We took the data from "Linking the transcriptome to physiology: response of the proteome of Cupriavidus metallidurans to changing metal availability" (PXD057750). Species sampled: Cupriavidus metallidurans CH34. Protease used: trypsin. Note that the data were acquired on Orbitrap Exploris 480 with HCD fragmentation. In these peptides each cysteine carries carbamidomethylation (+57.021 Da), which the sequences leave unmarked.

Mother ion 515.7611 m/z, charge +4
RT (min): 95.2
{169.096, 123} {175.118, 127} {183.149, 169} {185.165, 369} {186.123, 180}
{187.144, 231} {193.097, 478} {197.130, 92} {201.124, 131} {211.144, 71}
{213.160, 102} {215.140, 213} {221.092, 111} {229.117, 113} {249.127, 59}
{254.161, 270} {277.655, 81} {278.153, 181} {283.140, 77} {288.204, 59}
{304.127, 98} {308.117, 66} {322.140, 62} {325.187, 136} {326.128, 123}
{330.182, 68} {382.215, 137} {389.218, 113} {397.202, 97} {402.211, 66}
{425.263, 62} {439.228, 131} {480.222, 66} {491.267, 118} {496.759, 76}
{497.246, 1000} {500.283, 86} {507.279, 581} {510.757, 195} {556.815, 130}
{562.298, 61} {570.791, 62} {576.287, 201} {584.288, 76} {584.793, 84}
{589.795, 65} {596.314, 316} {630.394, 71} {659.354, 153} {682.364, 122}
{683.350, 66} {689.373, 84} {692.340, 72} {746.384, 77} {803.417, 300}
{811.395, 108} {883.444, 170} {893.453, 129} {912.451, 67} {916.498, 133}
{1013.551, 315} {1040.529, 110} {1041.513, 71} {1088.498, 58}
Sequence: RPQDVVGMHFFSPANVMK 99%
Mods: none
Molecular formula: C92H142N26O24S2
Calculated mass: 2059.0132 Da
Precursor error: +1.0 ppm
Matched intensity: 37%
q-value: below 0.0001
Protein match: Fused 3-hydroxybutyryl-CoA epimerase and delta(3)-cis-delta(2)-trans-enoyl-CoA isomerase and enoyl-CoA hydratase 3-hydroxyacyl-CoA dehydrogenase (fadB, Q1LM92)
Position in protein: 421-438
Neutral mass: 2059.015 Da
Matched peaks:
278.153 y2
491.267 y4
562.298 y5
659.354 y6
330.182 y6++
746.384 y7
893.453 y8
1040.529 y9
254.161 b2
382.215 b3
497.246 b4
249.127 b4++
596.314 b5
883.444 b8
510.757 b9++
584.288 b10++
480.222 b4-NH3
692.340 b12-H2O++
283.140 internal PAN
326.128 internal GMH
584.793 b10++ 13C
Probably mixed in: GYTLVPLNLHYTR, charge 3, m/z 516.28; its peaks: y1 175.118, b2 221.092, b3 322.140, y3 439.228, y4 576.287, y5 689.373, y6 803.417, y7 916.498, y8 1013.551